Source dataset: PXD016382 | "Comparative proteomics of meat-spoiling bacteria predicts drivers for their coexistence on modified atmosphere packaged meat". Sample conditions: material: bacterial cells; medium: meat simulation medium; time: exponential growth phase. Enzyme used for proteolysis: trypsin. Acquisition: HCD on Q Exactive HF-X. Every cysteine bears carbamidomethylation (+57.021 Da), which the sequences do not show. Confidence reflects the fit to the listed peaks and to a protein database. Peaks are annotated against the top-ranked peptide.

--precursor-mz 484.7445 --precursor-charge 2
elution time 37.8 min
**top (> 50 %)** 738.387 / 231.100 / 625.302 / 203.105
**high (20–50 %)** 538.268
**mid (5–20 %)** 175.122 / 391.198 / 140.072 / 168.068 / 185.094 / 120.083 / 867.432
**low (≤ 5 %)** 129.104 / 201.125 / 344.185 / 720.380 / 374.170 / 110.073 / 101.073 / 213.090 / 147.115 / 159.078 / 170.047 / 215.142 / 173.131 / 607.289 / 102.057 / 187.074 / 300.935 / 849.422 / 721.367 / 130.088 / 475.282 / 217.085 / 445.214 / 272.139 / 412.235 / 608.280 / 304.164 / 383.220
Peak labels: {"y1+": 175.122, "y2+": 304.164, "y3+": 391.198, "y4+": 538.268, "y5+": 625.302, "y6+": 738.387, "y7+": 867.432, "b2+": 231.100, "b3+": 344.185, "y3-NH3+": 374.170, "y5-H2O+": 607.289, "y5-NH3+": 608.280, "y6-H2O+": 720.380, "y6-NH3+": 721.367, "y7-H2O+": 849.422, "b2-H2O+": 213.090, "a2+": 203.105, "int(IS-CO)": 173.131, "int(IS)": 201.125, "int(SE)": 217.085, "imm. E": 102.057, "imm. F": 120.083}
Peptide matches:
1. TEISFSER | 99%
Elemental formula: C41H65N11O16 | Theoretical neutral mass: 967.4611 Da | Precursor mass error: +13.8 ppm | Share of listed intensity explained: 86% | Bonds covered: 7 of 7 | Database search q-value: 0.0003 | Source protein: HPr kinase/phosphorylase (hprK, A0AAW9JVU7) | Taxon: Carnobacterium maltaromaticum | Precursor neutral mass: 967.474 Da | Stretches of unproven order: none